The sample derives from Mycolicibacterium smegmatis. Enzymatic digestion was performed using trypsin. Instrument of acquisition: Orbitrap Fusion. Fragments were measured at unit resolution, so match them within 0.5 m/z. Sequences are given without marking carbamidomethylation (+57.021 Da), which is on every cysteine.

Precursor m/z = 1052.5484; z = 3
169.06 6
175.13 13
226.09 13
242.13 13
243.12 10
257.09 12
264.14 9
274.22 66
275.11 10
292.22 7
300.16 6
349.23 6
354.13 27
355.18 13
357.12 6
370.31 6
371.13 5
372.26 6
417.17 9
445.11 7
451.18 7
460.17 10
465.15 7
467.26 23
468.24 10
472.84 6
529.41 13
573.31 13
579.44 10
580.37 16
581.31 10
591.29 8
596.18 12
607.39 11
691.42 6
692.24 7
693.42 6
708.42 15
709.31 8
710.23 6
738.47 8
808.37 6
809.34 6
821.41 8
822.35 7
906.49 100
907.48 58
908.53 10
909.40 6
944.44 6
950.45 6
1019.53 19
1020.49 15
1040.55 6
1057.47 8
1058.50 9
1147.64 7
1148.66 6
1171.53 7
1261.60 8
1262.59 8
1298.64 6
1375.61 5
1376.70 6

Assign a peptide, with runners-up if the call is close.
QYGLEPQQLIQILQQNNQLPAMFADVR (prob. 0.99)

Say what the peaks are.
906.49: y8 | 274.22: y2 | 907.48: y8 isotope | 1019.53: y9 | 1020.49: y9 isotope | 175.13: y1 | 573.31: b5-H2O | 529.41: b9++ | 257.09: y2-NH3 | 607.39: y5 | 460.17: y4 | 264.14: a2 | 1261.60: y11 | 591.29: b5 | 1262.59: y11 isotope | 1057.47: b9 | 738.47: y6 | 1147.64: y10 | 292.22: b2 | 1298.64: b11 | 349.23: b3 | 372.26: y3-NH3 | 1148.66: y10 isotope | 1376.70: y12 isotope | 944.44: b8 | 1040.55: b9-NH3 | 1375.61: y12